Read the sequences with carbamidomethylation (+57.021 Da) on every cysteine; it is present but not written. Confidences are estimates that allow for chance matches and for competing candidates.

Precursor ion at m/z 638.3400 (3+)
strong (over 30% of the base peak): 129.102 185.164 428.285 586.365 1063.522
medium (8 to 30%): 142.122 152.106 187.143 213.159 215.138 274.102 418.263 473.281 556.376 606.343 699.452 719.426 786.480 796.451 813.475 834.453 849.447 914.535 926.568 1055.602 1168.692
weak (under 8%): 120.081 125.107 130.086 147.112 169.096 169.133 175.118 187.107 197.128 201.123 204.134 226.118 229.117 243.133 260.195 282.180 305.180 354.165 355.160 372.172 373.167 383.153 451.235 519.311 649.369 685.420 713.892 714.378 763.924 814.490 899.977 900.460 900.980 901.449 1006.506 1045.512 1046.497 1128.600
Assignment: LTGDVEELEIQEKPALK as its M+1 isotope
Conf.: 90%
Modified residues: none; Chemical formula: C84H142N20O30; Intensity explained: 32%; Cleavages seen: 13 of 16; Protein: Cleavage and polyadenylation specificity factor subunit 3 (CPSF3, Q9UKF6); Organism: Homo sapiens; Measured neutral mass: 1911.998 Da (M+1 peak); Order not shown by the fragments: G3-V5, P14-A15
Assigned peaks: y4 at 428.285, y1-18 at 129.102, a2 at 187.143, y5 at 556.376, y8 at 926.568, b2 at 215.138, y9 at 1055.602, y15(2+) at 849.447, TGD internal at 274.102, y10 at 1168.692, y7-17 at 796.451, y7 at 813.475, y6 at 685.420, y1 at 147.112, b2-18 at 197.128, y1-17 at 130.086, TGDV internal at 373.167, EEL-18 internal at 354.165, EEL internal at 372.172, y16(2+) at 899.977, y12(2+) at 713.892, y11(2+) at 649.369, y2 at 260.195, PAL internal at 282.180

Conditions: The sample originates from Homo sapiens. Proteins were subjected to digestion with trypsin. Fragmentation type: HCD.